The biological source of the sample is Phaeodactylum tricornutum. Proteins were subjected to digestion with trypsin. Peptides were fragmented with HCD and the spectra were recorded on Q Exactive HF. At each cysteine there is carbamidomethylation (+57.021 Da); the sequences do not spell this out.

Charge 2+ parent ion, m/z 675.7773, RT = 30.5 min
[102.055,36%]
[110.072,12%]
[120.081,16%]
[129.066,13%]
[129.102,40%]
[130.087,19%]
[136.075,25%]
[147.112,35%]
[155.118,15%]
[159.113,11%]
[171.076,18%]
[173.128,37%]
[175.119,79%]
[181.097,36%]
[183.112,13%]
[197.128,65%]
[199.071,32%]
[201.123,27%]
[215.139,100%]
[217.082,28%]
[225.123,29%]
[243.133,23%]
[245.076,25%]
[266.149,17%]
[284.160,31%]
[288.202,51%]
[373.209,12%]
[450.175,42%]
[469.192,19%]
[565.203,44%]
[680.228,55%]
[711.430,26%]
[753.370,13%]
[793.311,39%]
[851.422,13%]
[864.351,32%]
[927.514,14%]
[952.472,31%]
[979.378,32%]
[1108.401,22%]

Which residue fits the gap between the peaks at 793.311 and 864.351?
The gap amounts to 71.040; the matching residue is alanine (A) at residue mass 71.037.

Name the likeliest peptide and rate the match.
ELEDALDDCDR
ID confidence: 99%
Not ruled out: -

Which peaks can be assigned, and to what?
* 175.119 = y1
* 450.175 = y3
* 565.203 = y4
* 680.228 = y5
* 793.311 = y6
* 864.351 = y7
* 979.378 = y8
* 243.133 = b2
* 225.123 = b2-H2O
* 469.192 = b4-H2O
* 102.055 = a1
* 215.139 = a2
* 217.082 = int ED-CO
* 245.076 = int ED

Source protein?
Iron starvation induced protein (ISIP2A, B7FYL2), residues 271 to 281.

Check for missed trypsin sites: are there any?
No missed cleavages.